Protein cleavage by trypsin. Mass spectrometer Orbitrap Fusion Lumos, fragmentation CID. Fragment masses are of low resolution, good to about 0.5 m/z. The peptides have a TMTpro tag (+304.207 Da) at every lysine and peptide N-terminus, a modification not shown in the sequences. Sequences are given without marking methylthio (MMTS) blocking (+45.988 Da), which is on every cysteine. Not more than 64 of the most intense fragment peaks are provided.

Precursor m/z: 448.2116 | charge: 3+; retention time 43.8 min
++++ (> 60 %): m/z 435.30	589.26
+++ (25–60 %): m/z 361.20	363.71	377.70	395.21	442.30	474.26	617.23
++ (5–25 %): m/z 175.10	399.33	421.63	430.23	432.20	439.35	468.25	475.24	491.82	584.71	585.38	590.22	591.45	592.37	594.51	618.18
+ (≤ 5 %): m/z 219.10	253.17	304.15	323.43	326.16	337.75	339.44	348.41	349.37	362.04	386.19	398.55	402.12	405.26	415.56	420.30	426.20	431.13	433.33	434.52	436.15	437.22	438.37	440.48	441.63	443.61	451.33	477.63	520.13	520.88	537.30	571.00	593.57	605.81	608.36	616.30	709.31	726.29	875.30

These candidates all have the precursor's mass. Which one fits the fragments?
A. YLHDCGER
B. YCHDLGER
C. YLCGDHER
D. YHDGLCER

(B)
Matched b and y fragment ions: 9 for A, 16 for B, 8 for C and 8 for D.

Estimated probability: 99%
Peak identities: 175.10 is y1 | 361.20 is y3 | 362.04 is y3 isotope | 363.71 is y6 2+ | 377.70 is b3 2+ | 426.20 is b4-H2O 2+ | 435.30 is b4 2+ | 438.37 is y7 2+ | 442.30 is precursor-H2O 3+ | 468.25 is b1 | 474.26 is y4 | 475.24 is y4 isotope | 491.82 is b5 2+ | 520.13 is b6 2+ | 584.71 is b7 2+ | 589.26 is y5 or a2 | 617.23 is b2 | 618.18 is b2 isotope | 875.30 is y7